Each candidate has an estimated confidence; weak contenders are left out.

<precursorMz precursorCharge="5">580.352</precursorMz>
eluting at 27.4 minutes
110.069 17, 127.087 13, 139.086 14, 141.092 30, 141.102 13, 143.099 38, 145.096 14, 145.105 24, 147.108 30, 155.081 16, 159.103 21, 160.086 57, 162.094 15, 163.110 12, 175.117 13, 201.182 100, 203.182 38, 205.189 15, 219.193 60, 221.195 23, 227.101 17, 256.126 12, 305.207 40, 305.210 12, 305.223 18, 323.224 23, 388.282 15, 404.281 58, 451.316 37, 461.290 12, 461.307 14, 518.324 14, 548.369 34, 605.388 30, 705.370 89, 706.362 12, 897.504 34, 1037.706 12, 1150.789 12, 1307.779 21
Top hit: [iTRAQ8plex]-VEGDIK[iTRAQ8plex]GPEVDIK[iTRAQ8plex]GPK[iTRAQ8plex]
How sure: outside chance, 35%
Other contenders: [iTRAQ8plex]-VEGDLK[iTRAQ8plex]GPEVDIK[iTRAQ8plex]GPK[iTRAQ8plex] (outside chance, 35%); [iTRAQ8plex]-VEGDLK[iTRAQ8plex]GPDIDIK[iTRAQ8plex]GPK[iTRAQ8plex] (outside chance, 30%)
Measured neutral mass: 2896.724 Da
Identified fragments for the first candidate:
110.069 17 [?], 127.087 13 [?], 139.086 14 [?], 141.092 30 [?], 141.102 13 [?], 143.099 38 [?], 145.096 14 [?], 145.105 24 [?], 147.108 30 [?], 155.081 16 [?], 159.103 21 [?], 160.086 57 [?], 162.094 15 [?], 163.110 12 [?], 175.117 13 [?], 201.182 100 [?], 203.182 38 [?], 205.189 15 [?], 219.193 60 [?], 221.195 23 [?], 227.101 17 [?], 256.126 12 [?], 305.207 40 [?], 305.210 12 [whole tag], 305.223 18 [?], 323.224 23 [?], 388.282 15 [?], 404.281 58 [b1], 451.316 37 [y1], 461.290 12 [?], 461.307 14 [?], 518.324 14 [?], 548.369 34 [y2], 605.388 30 [y3], 705.370 89 [b4], 706.362 12 [?], 897.504 34 [?], 1037.706 12 [y4], 1150.789 12 [y5], 1307.779 21 [b7]

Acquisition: The sample derives from Mus musculus. Conditions of this sample: material: cultured fibroblast cells; time: 24 h treatment; medium: DMEM with 10% fetal bovine serum; mixed in run: normal NIH-3T3 and Ras-transformed NIH-3T3 cells treated with vehicle (DMSO), geldanamycin, PU-H71 or pochoxime A. Cleaved with trypsin. The mass spectrometer used for acquisition was TripleTOF 5600.